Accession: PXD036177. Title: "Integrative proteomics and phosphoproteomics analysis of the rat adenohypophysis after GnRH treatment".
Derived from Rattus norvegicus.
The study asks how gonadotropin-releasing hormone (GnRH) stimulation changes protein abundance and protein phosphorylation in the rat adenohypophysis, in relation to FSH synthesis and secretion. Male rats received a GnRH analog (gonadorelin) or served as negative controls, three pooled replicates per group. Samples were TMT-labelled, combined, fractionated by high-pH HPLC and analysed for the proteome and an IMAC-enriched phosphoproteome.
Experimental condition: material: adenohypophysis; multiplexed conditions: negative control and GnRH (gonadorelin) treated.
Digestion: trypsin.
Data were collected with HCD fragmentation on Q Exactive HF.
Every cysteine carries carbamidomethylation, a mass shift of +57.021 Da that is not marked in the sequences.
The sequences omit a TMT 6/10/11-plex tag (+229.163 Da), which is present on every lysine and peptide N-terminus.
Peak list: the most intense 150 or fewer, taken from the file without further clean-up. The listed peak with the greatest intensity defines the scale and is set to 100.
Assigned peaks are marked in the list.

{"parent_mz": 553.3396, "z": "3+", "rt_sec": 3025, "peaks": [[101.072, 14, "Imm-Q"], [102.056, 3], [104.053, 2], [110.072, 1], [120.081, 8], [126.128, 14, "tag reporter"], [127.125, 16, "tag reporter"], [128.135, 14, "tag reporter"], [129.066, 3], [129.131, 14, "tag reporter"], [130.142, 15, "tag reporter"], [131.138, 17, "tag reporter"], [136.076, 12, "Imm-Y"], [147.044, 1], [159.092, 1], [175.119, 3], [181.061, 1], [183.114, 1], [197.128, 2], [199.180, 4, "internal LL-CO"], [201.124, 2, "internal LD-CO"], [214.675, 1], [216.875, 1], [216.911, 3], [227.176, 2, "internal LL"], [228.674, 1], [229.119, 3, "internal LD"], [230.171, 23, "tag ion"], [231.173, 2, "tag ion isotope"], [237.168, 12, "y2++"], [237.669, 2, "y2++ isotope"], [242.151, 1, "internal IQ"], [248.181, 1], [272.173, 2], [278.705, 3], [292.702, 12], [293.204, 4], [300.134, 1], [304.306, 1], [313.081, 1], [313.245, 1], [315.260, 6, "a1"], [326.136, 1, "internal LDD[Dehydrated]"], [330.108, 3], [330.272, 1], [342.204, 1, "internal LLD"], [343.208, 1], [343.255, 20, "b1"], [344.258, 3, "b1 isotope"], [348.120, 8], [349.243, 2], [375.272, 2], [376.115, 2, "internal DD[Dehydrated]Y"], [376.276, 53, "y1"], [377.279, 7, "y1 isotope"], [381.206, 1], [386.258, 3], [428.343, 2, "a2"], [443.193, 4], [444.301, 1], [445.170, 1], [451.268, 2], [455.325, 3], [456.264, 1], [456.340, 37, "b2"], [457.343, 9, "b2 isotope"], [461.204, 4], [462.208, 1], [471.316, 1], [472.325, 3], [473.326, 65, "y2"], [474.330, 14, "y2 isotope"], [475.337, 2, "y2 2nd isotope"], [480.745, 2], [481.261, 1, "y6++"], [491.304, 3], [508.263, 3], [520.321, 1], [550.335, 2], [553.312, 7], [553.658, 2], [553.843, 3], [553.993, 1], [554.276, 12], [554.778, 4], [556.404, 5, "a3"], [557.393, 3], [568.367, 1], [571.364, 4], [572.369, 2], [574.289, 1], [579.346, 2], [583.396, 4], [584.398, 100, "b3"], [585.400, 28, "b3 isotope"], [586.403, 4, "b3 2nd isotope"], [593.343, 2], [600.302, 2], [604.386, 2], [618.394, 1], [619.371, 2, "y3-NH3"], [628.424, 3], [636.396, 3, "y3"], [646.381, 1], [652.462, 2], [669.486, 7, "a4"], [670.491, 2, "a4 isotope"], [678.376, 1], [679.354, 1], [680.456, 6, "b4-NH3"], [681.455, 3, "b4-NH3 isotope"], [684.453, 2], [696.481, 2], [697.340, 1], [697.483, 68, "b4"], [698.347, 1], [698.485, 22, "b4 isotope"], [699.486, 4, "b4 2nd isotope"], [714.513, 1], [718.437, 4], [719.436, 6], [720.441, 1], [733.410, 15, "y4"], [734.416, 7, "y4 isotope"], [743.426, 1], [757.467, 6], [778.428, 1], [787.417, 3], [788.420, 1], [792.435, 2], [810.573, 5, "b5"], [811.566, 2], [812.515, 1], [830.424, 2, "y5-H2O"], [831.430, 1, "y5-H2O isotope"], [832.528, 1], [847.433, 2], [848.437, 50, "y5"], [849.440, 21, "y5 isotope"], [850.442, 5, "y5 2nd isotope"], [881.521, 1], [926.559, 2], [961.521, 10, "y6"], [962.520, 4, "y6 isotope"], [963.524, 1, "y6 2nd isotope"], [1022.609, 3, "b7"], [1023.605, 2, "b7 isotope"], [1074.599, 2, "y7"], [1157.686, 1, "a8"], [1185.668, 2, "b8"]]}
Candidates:
1) IIQLLDD[Dehydrated]YPK	85%
2) other	15%
Modified residues: dehydration on D7 | Molecular formula: C73[13C]8H130N14[15N]2O20 | Monoisotopic mass: 1656.9856 Da | Backbone bonds with an ion: 9 of 9 | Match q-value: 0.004 | Residues the ladder does not order: none